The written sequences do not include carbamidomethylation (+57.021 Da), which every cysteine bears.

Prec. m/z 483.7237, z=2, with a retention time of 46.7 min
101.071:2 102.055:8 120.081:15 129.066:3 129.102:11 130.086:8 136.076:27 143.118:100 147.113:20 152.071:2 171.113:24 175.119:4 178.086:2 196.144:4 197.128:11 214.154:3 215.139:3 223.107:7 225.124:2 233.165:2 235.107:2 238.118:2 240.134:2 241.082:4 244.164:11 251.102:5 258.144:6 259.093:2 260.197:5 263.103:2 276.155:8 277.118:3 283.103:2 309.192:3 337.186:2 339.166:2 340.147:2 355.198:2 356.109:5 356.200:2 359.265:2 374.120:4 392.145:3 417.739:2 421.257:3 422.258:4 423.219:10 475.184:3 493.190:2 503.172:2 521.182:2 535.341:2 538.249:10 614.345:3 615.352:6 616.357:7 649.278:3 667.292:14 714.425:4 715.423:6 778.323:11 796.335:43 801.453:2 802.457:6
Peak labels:
m/z 102.055: imm. E
m/z 120.081: imm. F
m/z 129.102: y1-H2O
m/z 130.086: y1-NH3
m/z 143.118: a2
m/z 147.113: y1
m/z 171.113: b2
m/z 235.107: int. DF-CO
m/z 241.082: int. EE-H2O
m/z 258.144: y2-H2O
m/z 259.093: int. EE
m/z 263.103: int. DF
m/z 276.155: y2
m/z 277.118: int. FE
m/z 356.109: int. EED-H2O
m/z 374.120: int. EED
m/z 392.145: int. EDF
m/z 423.219: y3
m/z 538.249: y4
m/z 649.278: y5-H2O
m/z 667.292: y5
m/z 778.323: y6-H2O
m/z 796.335: y6
What it could be:
  GLEEDFEK - very strong
Formula: C42H63N9O17; Theoretical neutral mass: 965.4342 Da; Precursor mass error: -1.4 ppm; Backbone bonds with an ion: 6 of 7; Protein: ACB domain-containing protein (Mp_7g08430, A0AAF6BXE6); Protein positions: 2-9; Measured neutral mass: 965.433 Da; Residues whose order the peaks leave open: G1-L2

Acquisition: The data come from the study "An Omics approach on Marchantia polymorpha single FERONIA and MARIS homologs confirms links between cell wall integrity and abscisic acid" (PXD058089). The sample analysed here came from Marchantia polymorpha. The sample: run type: fraction series; material: thallus with rhizoids; pooled conditions: Tak-1, Tak-2, Mpfer-1, Mpmri-1; extract: strong cation exchange fractionation; fraction: SCX fraction 5. The protease used was trypsin. Peptides were fragmented with HCD and the spectra were recorded on Q Exactive Plus.